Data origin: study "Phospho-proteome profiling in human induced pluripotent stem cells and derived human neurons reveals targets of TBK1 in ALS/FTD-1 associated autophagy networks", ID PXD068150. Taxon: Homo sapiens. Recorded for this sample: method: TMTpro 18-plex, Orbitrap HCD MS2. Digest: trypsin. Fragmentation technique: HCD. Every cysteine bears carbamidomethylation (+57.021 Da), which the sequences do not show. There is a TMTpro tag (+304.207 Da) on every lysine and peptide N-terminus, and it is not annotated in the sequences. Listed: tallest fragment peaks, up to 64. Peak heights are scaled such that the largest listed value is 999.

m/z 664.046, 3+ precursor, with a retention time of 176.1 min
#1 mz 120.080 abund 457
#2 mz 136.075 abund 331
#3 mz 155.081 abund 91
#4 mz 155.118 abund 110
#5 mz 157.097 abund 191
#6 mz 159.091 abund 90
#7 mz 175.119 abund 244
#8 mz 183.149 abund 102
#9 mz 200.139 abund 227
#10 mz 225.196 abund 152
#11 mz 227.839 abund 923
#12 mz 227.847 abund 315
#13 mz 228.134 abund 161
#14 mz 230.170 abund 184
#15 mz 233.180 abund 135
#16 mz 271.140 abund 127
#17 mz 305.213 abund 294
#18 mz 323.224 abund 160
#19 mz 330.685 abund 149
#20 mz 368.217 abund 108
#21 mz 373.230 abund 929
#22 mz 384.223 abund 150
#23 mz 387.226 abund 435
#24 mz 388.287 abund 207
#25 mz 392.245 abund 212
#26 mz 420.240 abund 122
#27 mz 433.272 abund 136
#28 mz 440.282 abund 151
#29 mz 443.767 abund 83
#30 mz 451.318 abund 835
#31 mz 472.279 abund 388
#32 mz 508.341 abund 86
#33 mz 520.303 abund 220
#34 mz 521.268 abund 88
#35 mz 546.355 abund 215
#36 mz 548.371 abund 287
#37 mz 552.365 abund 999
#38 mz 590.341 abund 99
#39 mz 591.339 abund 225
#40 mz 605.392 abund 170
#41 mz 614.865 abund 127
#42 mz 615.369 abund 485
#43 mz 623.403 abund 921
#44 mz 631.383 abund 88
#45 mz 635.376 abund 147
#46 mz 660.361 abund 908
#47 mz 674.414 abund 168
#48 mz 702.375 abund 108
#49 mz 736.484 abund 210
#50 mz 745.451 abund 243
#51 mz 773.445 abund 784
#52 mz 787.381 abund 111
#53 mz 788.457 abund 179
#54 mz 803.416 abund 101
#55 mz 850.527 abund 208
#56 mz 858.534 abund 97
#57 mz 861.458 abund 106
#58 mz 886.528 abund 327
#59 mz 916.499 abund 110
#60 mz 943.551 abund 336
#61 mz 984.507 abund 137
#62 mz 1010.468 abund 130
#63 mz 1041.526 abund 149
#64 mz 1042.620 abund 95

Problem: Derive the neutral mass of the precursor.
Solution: With 1.00728 as the proton mass, (m/z − 1.00728) × 3 = 1989.116 Da.

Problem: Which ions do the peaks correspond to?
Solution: 451.318 [y1] | 552.365 [y2] | 623.403 [y3] | 736.484 [y4] | 850.527 [y5] | 392.245 [b1] | 520.303 [b2] | 591.339 [b3] | 984.507 [b6] | 1041.526 [b7] | 605.392 [y3-18] | 660.361 [b4-98] | 773.445 [b5-98] | 886.528 [b6-98] | 943.551 [b7-98] | 1042.620 [b8-98] | 631.383 [precursor-98^3] | 157.097 [int(GV)] | 200.139 [int(NL-28)] | 228.134 [int(NL)] | 271.140 [int(GVN)] | 384.223 [int(IGVN)] | 305.213 [intact tag]

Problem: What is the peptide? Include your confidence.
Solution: SQAS(ph)IIGVNLATK
ID confidence: 0.99
Other possibilities: none close

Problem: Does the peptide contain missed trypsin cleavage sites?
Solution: Missed sites: 0.

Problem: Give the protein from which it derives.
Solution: Kinesin-like protein KIF20B (KIF20B, Q96Q89), residues 1712 to 1724.

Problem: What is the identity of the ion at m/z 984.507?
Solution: The peak at m/z 984.507 comes from b6, that is, the first 6 residues (SQASII), charge 1+.